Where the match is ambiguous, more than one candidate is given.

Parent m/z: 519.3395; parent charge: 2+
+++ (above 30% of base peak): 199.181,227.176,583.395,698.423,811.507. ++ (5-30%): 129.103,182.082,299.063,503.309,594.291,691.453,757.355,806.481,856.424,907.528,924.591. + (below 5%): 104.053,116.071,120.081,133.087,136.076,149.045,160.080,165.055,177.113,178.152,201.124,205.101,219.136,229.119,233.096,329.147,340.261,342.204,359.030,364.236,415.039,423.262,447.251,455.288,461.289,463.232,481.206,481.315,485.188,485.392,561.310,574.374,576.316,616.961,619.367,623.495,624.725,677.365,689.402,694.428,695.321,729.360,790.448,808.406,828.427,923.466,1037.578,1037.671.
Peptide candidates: {"ILIDPIRVV": 0.99}
Modifications: none
Theoretical neutral mass: 1036.6645 Da
Mass error: -0.0 ppm
Matched intensity: 68%
Cleavages seen: 4 of 8
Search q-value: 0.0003
Taxon: Homo sapiens
Neutral mass: 1036.664 Da
Residues whose order the peaks leave open: P5-V9
Matched peaks:
583.395 y5
698.423 y6
811.507 y7
924.591 y8
227.176 b2
340.261 b3
455.288 b4
199.181 a2
1037.671 p
201.124 internal-ID-28
229.119 internal-ID
342.204 internal-LID

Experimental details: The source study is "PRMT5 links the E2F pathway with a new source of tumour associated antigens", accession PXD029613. The sample is from Homo sapiens. Conditions of this sample: strain: HCT116; material: colon cancer cells. Note that the peptides were measured with no protease digestion. The instrument was Orbitrap Fusion Lumos.